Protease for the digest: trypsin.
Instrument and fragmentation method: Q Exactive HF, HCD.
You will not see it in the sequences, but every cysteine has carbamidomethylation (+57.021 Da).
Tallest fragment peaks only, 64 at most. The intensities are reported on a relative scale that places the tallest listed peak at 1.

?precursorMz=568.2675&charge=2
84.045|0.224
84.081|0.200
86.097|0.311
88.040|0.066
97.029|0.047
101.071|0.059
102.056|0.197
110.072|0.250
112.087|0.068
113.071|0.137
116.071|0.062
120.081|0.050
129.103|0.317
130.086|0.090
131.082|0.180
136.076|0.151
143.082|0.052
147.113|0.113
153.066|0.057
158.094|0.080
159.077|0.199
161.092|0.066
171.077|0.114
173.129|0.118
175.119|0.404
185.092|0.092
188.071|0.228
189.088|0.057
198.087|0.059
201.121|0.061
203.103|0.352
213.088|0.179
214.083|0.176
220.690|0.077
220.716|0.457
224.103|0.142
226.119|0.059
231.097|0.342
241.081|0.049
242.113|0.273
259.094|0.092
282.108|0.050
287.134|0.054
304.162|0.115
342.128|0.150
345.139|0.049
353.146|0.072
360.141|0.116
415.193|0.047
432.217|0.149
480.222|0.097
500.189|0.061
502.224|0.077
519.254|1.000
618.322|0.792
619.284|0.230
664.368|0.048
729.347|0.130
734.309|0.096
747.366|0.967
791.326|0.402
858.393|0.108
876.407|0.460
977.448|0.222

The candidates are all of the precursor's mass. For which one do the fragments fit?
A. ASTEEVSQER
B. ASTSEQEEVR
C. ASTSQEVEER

Option: A; peptide: ASTEEVSQER. The b and y ions that match come to 9 for A, 4 for B and 5 for C.

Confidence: 99%
Fragment assignments:
- 519.254: y4
- 747.366: y6
- 618.322: y5
- 876.407: y7
- 175.119: y1
- 203.103: internal-TE-CO
- 231.097: internal-TE
- 242.113: b3-H2O
- 84.045: imm E-H2O
- 977.448: y8
- 159.077: b2
- 102.056: imm E
- 131.082: a2
- 213.088: internal-TE-H2O
- 342.128: internal-TEE-H2O
- 432.217: y3
- 729.347: y6-H2O
- 360.141: internal-TEE
- 304.162: y2
- 171.077: internal-ST-H2O
- 858.393: y7-H2O
- 480.222: y8-H2O(2+)
- 259.094: internal-EE
- 158.094: y1-NH3
- 502.224: y4-NH3
- 112.087: imm R-NH3
- 161.092: internal-ST-CO
- 101.071: imm Q
- 189.088: internal-ST
- 287.134: y2-NH3
- 345.139: internal-SQE
- 241.081: internal-EE-H2O
- 415.193: y3-NH3